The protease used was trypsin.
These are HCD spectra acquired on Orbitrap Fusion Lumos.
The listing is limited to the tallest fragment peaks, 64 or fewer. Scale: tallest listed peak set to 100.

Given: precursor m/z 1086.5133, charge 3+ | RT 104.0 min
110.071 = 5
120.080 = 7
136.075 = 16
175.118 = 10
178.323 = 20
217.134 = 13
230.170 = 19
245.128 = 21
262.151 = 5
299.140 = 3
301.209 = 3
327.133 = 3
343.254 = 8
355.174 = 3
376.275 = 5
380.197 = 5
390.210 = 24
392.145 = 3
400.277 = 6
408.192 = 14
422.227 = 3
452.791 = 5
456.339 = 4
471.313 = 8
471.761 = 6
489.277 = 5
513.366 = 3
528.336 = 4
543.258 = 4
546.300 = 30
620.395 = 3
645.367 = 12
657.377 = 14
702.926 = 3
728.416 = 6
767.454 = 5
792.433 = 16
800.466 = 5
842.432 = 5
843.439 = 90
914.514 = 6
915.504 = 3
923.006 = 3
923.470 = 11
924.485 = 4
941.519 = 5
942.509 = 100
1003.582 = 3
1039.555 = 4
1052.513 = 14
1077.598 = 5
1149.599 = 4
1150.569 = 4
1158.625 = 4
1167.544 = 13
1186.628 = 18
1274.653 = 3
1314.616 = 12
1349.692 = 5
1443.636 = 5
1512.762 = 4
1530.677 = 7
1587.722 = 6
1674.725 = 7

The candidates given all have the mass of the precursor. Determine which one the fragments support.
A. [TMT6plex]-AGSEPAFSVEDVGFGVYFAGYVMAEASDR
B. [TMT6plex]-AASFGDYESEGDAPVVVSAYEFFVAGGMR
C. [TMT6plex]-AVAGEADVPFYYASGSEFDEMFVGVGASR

Answer: C ([TMT6plex]-AVAGEADVPFYYASGSEFDEMFVGVGASR). Matched b and y fragment ions: 2 for A, 3 for B and 27 for C.

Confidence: 0.99
Peaks accounted for: 120.08 = Imm-F, 136.08 = Imm-Y, 175.12 = y1, 230.17 = whole tag, 245.13 = y2-NH3, 262.15 = y2, 299.14 = internal-YY-CO, 301.21 = b1, 327.13 = internal-YY, 390.21 = y4, 392.15 = internal-EFD, 400.28 = b2, 408.19 = internal-PFY, 471.31 = b3, 489.28 = y5, 528.34 = b4, 546.30 = y6, 645.37 = y7, 657.38 = b5, 728.42 = b6, 792.43 = y8, 843.44 = b7, 914.51 = a8, 923.47 = y9, 924.49 = b8-H2O, 942.51 = b8, 1039.56 = b9, 1052.51 = y10, 1167.54 = y11, 1186.63 = b10, 1314.62 = y12, 1349.69 = b11, 1443.64 = y13, 1512.76 = b12, 1530.68 = y14, 1587.72 = y15, 1674.73 = y16